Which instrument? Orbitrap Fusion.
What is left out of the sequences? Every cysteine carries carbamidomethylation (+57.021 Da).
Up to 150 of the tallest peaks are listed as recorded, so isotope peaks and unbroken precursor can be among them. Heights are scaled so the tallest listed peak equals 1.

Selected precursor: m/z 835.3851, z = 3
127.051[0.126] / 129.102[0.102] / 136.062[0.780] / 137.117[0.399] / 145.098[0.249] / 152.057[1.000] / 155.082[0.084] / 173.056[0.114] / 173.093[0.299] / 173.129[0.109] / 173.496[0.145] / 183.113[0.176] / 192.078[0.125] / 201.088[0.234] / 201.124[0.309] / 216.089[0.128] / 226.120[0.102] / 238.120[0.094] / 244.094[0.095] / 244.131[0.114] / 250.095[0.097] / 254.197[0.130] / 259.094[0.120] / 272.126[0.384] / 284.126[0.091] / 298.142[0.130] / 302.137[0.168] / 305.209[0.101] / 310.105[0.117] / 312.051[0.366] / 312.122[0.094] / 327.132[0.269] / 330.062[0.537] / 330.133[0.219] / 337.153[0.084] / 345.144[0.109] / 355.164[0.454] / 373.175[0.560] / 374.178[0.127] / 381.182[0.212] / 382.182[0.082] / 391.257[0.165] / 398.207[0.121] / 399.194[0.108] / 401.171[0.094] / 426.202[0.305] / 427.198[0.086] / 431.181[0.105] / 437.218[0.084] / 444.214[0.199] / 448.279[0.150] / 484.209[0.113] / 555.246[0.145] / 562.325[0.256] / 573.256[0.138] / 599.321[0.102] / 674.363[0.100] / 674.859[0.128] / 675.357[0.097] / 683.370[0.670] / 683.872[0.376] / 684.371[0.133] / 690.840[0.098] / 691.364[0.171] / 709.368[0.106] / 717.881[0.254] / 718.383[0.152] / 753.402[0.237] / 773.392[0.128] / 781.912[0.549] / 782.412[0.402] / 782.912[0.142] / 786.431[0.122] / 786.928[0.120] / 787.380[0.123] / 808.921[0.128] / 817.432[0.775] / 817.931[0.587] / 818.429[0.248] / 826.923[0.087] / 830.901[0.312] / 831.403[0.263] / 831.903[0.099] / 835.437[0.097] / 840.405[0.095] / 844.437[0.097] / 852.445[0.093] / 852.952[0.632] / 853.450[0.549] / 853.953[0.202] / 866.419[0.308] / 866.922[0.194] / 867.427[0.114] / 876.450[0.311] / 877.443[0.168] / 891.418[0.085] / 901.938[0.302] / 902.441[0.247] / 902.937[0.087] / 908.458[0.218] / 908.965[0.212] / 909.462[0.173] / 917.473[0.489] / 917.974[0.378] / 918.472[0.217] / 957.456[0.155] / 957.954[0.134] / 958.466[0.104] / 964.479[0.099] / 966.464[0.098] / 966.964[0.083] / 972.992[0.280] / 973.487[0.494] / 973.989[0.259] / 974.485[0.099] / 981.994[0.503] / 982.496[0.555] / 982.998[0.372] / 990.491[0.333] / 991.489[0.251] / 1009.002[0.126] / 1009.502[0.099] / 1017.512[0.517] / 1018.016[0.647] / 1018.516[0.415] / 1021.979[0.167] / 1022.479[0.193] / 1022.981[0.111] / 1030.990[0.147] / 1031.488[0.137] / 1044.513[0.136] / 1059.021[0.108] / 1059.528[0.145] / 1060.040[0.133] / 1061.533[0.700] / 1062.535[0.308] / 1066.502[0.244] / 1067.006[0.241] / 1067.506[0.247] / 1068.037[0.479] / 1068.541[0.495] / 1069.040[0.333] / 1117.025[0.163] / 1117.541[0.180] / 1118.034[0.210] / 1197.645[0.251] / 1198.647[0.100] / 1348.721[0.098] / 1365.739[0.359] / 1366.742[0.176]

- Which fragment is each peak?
  y1-H2O = 137.117, int TA-CO = 145.098, int TA-H2O = 155.082, b2 = 173.056, int TA = 173.093, int VT-CO = 173.129, int VT-H2O = 183.113, int AE = 201.088, int VT = 201.124, int EN = 244.094, a3 = 244.131, y2 = 254.197, int EE = 259.094, b3 = 272.126, int TAE-H2O = 284.126, int TAE = 302.137, int PAK(+8.01) = 305.209, int AEE-H2O = 312.122, int AEE = 330.133, b4-H2O = 355.164, b4 = 373.175, b4 M+1 = 374.178, y3 = 391.257, int AEEA = 401.171, b5-H2O = 426.202, b5-H2O M+1 = 427.198, int TAEE = 431.181, b5 = 444.214, y4 = 448.279, b6-H2O = 555.246, y5 = 562.325, b6 = 573.256, y11^2 = 599.321, y13-H2O^2 = 674.363, y13-NH3^2 = 674.859, y13-NH3^2 M+1 = 675.357, y13^2 = 683.370, y13^2 M+1 = 683.872, y13^2 M+2 = 684.371, y6 = 691.364, y14-H3PO4^2 = 717.881, y14-H3PO4^2 M+1 = 718.383, y15-H3PO4^2 = 753.402, y16-H3PO4^2 = 781.912, y16-H3PO4^2 M+1 = 782.412, y16-H3PO4^2 M+2 = 782.912, y17-H3PO4^2 = 817.432, y17-H3PO4^2 M+1 = 817.931, y17-H3PO4^2 M+2 = 818.429, y16^2 = 830.901, y16^2 M+1 = 831.403, y16^2 M+2 = 831.903, y18-H3PO4^2 = 852.952, y18-H3PO4^2 M+1 = 853.450, y18-H3PO4^2 M+2 = 853.953, y17^2 = 866.419, y17^2 M+1 = 866.922, y17^2 M+2 = 867.427, y8 = 876.450, y8 M+1 = 877.443, y18^2 = 901.938, y18^2 M+1 = 902.441, y18^2 M+2 = 902.937, y19-H3PO4^2 = 917.473, y19-H3PO4^2 M+1 = 917.974, y19-H3PO4^2 M+2 = 918.472, y19-H2O^2 = 957.456, y19-H2O^2 M+1 = 957.954, y19-H2O^2 M+2 = 958.466, y19^2 = 966.464, y19^2 M+1 = 966.964, y20-H3PO4^2 = 981.994, y20-H3PO4^2 M+1 = 982.496, y20-H3PO4^2 M+2 = 982.998, y9 = 990.491, y9 M+1 = 991.489, y21-H3PO4^2 = 1017.512, y21-H3PO4^2 M+1 = 1018.016, y21-H3PO4^2 M+2 = 1018.516, y20-H2O^2 = 1021.979, y20-H2O^2 M+1 = 1022.479, y20-H2O^2 M+2 = 1022.981, y20^2 = 1030.990, y20^2 M+1 = 1031.488, y10-NH3 = 1044.513, y10 = 1061.533, y10 M+1 = 1062.535, y21^2 = 1066.502, y21^2 M+1 = 1067.006, y21^2 M+2 = 1067.506, y22-H3PO4^2 = 1068.037, y22-H3PO4^2 M+1 = 1068.541, y22-H3PO4^2 M+2 = 1069.040, y22^2 = 1117.025, y22^2 M+1 = 1117.541, y22^2 M+2 = 1118.034, y11 = 1197.645, y11 M+1 = 1198.647, y13-NH3 = 1348.721, y13 = 1365.739, y13 M+1 = 1366.742

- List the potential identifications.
  GDVTAEEAAGAS(+79.97)PAK(+8.01)ANGQENGHVK(+8.01), 0.99

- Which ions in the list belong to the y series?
  y2, y3, y4, y5, y6, y8, y9, y10, y11, y13, y16, y17, y18, y19, y20, y21 and y22.

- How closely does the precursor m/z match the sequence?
  With a calculated m/z of 835.3843, the error comes to +0.9 ppm.

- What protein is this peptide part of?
  MARCKS-related protein (MARCKSL1, P49006), residues 11 to 35.